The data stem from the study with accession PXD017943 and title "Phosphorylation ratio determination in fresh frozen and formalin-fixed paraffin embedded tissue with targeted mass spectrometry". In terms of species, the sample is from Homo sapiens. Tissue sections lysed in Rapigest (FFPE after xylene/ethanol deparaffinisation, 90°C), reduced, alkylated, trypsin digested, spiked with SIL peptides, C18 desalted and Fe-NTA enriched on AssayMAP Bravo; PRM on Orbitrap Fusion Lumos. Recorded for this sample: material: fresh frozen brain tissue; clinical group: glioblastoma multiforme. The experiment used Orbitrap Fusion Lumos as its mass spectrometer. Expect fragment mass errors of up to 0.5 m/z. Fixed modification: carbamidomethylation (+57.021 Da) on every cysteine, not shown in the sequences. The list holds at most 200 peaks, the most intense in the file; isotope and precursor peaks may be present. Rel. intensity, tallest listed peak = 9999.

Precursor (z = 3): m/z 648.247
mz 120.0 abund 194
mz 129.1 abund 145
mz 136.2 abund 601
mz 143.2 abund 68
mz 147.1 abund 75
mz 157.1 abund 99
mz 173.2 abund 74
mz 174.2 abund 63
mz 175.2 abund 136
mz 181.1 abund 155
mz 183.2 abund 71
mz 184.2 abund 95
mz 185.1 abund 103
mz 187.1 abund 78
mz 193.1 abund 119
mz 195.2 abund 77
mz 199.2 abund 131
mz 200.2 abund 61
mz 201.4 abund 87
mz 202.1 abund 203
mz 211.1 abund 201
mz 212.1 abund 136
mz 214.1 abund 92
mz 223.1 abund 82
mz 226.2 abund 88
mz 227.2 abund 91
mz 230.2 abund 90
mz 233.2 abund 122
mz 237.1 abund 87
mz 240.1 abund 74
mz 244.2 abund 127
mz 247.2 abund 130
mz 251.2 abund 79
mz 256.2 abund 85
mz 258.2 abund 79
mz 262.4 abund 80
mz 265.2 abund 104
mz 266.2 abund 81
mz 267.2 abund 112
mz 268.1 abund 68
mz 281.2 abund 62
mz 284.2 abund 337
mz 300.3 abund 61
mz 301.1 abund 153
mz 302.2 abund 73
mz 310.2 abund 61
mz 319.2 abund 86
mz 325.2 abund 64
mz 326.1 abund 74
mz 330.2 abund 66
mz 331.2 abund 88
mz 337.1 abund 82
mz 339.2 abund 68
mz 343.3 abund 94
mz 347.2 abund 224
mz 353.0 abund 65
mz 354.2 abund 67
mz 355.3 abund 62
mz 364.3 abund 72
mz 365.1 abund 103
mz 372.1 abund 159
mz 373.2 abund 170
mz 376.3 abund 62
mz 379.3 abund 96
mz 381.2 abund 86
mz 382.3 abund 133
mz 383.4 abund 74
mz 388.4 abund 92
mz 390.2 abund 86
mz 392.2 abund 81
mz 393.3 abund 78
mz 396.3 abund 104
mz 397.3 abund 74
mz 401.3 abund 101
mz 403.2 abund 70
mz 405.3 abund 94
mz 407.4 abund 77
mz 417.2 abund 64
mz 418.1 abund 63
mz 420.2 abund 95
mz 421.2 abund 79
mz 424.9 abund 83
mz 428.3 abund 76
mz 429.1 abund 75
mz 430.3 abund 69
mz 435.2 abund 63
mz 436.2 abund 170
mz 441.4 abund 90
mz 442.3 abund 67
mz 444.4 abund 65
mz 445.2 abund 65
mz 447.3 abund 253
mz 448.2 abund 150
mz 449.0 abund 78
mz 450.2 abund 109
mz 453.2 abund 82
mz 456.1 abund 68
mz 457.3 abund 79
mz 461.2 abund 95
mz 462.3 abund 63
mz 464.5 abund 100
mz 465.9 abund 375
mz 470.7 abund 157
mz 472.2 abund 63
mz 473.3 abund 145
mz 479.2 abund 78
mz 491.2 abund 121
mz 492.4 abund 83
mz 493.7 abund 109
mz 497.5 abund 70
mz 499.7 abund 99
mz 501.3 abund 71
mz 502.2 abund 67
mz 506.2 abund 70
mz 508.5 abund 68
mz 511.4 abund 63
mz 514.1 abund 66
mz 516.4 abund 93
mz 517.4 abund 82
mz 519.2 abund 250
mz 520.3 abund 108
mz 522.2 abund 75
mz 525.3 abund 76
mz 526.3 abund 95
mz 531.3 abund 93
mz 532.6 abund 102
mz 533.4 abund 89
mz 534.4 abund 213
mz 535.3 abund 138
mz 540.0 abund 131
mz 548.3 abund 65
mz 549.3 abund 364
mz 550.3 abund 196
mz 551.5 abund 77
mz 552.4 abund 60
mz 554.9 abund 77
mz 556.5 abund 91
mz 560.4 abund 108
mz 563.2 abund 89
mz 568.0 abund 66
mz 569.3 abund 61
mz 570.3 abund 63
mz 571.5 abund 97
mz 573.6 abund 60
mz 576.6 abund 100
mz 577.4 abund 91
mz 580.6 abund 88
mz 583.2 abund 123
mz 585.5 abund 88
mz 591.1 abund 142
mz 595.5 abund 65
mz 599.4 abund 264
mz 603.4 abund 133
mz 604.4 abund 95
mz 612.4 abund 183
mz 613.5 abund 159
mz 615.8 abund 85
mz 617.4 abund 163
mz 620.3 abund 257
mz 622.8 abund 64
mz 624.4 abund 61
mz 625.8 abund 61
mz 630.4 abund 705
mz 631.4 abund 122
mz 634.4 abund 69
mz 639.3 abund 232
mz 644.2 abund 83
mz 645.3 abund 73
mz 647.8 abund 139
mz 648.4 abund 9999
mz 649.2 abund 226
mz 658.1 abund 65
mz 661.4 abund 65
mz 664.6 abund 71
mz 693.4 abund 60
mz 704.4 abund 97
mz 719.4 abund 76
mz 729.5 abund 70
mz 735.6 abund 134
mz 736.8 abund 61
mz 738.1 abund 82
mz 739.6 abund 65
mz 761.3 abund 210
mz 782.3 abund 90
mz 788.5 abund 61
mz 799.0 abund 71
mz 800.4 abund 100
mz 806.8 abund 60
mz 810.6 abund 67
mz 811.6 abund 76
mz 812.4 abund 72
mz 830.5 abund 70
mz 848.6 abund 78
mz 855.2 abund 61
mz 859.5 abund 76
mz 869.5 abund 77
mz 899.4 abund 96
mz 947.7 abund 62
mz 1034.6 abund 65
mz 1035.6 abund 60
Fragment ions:
m/z 136.2: immonium Y
m/z 599.4: y13-H3PO4(2+)
m/z 175.2: y1
m/z 491.2: y5
m/z 319.2: y3
m/z 390.2: y4
m/z 658.1: y6
Leading candidate: GYYS[+79.9663]PYSVSGSGS[+79.9663]TAGSR (0.65); else GYYS[+79.9663]PYSVSGSGST[+79.9663]AGSR (0.10); else GYYS[+79.9663]PYSVSGS[+79.9663]GSTAGSR (0.10)
Too few site-determining ions to place the modification firmly.
Protein: Plectin (PLEC, Q15149); Location: 4610-4627; Species: Homo sapiens; Measured neutral mass: 1941.719 Da